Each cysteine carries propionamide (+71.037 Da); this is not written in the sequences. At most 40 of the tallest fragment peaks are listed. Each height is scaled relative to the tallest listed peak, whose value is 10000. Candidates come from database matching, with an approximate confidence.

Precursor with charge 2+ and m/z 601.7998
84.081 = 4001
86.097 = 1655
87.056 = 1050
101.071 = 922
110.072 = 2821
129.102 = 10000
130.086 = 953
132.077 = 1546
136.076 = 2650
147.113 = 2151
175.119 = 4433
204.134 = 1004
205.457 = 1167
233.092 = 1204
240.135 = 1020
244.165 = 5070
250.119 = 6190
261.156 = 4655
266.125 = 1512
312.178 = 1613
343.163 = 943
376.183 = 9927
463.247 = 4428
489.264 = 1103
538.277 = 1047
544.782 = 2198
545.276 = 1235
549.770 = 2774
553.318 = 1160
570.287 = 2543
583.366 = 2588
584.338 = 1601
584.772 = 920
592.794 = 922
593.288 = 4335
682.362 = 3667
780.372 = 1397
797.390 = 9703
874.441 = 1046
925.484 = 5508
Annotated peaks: y1+ +R at 175.119; y2+ +H at 312.178; y4+ +QL at 553.318; y5+ +E at 682.362; y6+ +D at 797.390; y7+ +K at 925.484; y7++ at 463.247; y8++ +Y at 544.782; y6-NH3+ at 780.372; a1+ at 87.056; a2+ at 250.119; precursor-H2O++ at 592.794; precursor-NH3++ at 593.288; immonium K-NH3 at 84.081; immonium L/I at 86.097; immonium Q at 101.071; immonium H at 110.072; immonium Y at 136.076
Matches:
  NYKDEQLHR (near certain)
Chemical formula: C51H79N17O17
Precursor error: +0.9 ppm
Bond coverage: 7 of 8
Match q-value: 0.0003
From protein: Rapamycin-insensitive companion of mTOR (RICTOR, Q6R327)
Protein's organism: Homo sapiens
Neutral mass: 1201.585 Da

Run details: Organism: Homo sapiens. Sample details: material: anti-Flag immunoprecipitate from whole-cell lysate; extract: Flag affinity pull-down, SDS-PAGE gel bands. Proteins were digested with trypsin. Spectra from Q Exactive HF, fragmentation method HCD.